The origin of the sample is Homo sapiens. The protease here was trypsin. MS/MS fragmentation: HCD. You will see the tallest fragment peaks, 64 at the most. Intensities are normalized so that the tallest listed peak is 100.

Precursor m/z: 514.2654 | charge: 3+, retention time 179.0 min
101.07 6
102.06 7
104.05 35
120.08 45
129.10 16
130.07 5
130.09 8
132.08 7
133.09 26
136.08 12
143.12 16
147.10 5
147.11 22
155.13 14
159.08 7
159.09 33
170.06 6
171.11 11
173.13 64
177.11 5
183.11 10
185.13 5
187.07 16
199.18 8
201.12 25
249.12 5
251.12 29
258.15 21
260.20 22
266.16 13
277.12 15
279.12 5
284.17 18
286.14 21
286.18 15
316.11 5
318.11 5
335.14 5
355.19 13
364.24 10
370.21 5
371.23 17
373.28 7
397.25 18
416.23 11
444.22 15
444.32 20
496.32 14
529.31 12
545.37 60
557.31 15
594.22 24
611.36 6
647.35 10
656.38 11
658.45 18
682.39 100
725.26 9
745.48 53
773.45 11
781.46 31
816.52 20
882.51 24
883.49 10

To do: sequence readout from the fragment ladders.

With a charge of 3+, the precursor at m/z 514.2654 amounts to 1539.774 Da as a neutral molecule.

y series from the C-terminal end, starting value H2O + H+ (19.018):
y1 147.11: +128.09 = K
y2 260.20: +113.09 = L/I
y3 373.28: +113.08 = L/I
y4 444.32: +71.04 = A
y5 545.37: +101.05 = T
y6 658.45: +113.08 = L/I
y7 745.48: +87.03 = S
y8 816.52: +71.04 = A
Taking the last y ion from MH+ leaves 724.26 = a gap that this step does not resolve

b series (read from the N-terminus; start 1.007, a proton):
b2 279.12: +278.11 = possibly F + M (order not shown)
b(n) 594.22: +315.10 = a gap that this step does not resolve
b(n) 725.26: +131.04 = M

Sequence with mass gaps: <278.11><315.10>MASLTALLK. Leu and Ile weigh the same, so both are written L.

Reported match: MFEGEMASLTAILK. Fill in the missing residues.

Gap 278.11 -> MF (278.109)
Gap 315.10 -> EGE (315.107)
Peptide mass: 1539.768 Da (calculated).

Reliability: confident, 99%
Marked peaks: 102.06 imm(E), 104.05 imm(M), 120.08 imm(F), 129.10 y1-H2O, 130.09 y1-NH3, 147.11 y1, 251.12 a2, 260.20 y2, 279.12 b2, 286.18 internal LTA, 316.11 internal EGE, 318.11 internal GEM, 364.24 y7-H2O²⁺, 373.28 y3, 444.32 y4, 545.37 y5, 594.22 b5, 658.45 y6, 725.26 b6, 745.48 y7, 816.52 y8